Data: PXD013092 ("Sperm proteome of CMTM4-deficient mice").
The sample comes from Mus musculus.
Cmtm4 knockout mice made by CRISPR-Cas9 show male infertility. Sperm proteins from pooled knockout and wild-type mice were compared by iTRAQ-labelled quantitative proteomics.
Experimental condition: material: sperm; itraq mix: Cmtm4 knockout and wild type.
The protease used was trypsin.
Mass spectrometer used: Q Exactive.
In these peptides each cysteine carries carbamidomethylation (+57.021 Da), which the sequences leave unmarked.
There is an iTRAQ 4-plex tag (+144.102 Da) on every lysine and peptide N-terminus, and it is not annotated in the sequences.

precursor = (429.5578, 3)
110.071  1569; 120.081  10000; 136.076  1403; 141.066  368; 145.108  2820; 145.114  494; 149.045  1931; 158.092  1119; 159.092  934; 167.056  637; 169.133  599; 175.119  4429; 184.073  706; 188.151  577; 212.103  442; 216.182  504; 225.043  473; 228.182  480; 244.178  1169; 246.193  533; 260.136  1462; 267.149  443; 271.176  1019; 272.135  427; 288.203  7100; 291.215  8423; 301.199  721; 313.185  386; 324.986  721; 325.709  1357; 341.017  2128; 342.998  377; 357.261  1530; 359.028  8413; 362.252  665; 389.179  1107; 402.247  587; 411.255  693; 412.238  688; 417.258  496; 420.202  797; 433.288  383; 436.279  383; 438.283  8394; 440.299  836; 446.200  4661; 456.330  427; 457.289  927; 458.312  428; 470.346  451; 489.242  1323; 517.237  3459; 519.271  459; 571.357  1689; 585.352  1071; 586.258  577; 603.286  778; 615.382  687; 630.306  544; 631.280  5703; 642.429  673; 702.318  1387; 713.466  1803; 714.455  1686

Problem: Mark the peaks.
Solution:
mz,ion
291.215,y1 +K
438.283,y2 +F
585.352,y3 +F
260.136,b1 +D
389.179,b2 +E
446.200,b3 +G
517.237,b4 +A
631.280,b5 +N
702.318,b6 +A
489.242,a4
603.286,a5
120.081,Imm-F
145.108,intact tag

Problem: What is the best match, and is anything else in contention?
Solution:
* DEGANAFFK (confidence 0.99)

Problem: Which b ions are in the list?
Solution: b1, b2, b3, b4, b5 and b6.

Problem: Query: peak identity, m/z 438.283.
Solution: m/z 438.283 = y2; the last 2 residues (FK), charge 1+.

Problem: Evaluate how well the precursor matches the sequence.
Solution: Calculation gives m/z 429.5588, hence an error of -2.4 ppm.